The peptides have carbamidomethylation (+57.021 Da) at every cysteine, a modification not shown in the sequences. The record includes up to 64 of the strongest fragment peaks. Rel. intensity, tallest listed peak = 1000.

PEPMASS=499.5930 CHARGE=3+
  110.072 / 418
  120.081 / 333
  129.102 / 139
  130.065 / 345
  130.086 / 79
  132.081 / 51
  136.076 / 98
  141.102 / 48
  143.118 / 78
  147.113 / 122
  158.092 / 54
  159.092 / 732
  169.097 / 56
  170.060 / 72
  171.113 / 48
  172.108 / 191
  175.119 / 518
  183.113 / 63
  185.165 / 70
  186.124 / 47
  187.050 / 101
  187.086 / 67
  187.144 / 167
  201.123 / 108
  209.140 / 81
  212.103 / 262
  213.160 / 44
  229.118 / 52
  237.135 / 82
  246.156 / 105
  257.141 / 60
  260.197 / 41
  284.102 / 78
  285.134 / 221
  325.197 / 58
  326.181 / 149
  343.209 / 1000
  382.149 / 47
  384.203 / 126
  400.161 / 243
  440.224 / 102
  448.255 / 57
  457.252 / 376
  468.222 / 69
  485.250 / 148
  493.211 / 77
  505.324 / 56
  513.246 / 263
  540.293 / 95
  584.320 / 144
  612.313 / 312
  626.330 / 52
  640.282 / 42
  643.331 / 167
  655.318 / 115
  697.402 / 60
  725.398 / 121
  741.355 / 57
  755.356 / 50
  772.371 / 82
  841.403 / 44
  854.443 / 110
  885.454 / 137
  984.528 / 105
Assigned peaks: 175.12 -> y1 +R, 246.16 -> y2 +A, 343.21 -> y3 +P, 172.11 -> y3^2, 457.25 -> y4 +N, 643.33 -> y5 +W, 772.37 -> y6 +E, 885.45 -> y7 +L, 984.53 -> y8 +V, 229.12 -> b2 +LD, 513.25 -> b4 +FH, 612.31 -> b5 +V, 725.40 -> b6 +L, 854.44 -> b7 +E, 158.09 -> y1-NH3, 325.20 -> y3-H2O, 326.18 -> y3-NH3, 440.22 -> y4-NH3, 201.12 -> a2, 485.25 -> a4, 584.32 -> a5, 697.40 -> a6, 141.10 -> int PA-CO, 169.10 -> int PA, 185.17 -> int VL-CO, 209.14 -> int HV-CO, 212.10 -> int NP, 213.16 -> int VL, 237.14 -> int HV, 257.14 -> int FH-CO, 285.13 -> int FH, 384.20 -> int FHV, 400.16 -> int DFH, 110.07 -> Imm-H, 120.08 -> Imm-F, 159.09 -> Imm-W
Peptide candidates:
  LDFHVLEWNPAR 99%
Elemental formula: C70H101N19O18 | Theoretical neutral mass: 1495.7572 Da | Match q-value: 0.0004 | Observed mass: 1495.757 Da | Stretches of unproven order: L1-D2, F3-H4

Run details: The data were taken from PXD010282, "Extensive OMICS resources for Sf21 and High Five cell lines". Organisms in this study: Spodoptera frugiperda and Trichoplusia ni. Experimental condition: strain: Sf21; material: cells; extract: tryptic peptides, high pH reversed-phase prefractionated; method: MaxQuant Andromeda peak list, HCD FTMS. Enzymatic digestion was performed using trypsin. The software merged each recognised isotope cluster into one peak at charge 1.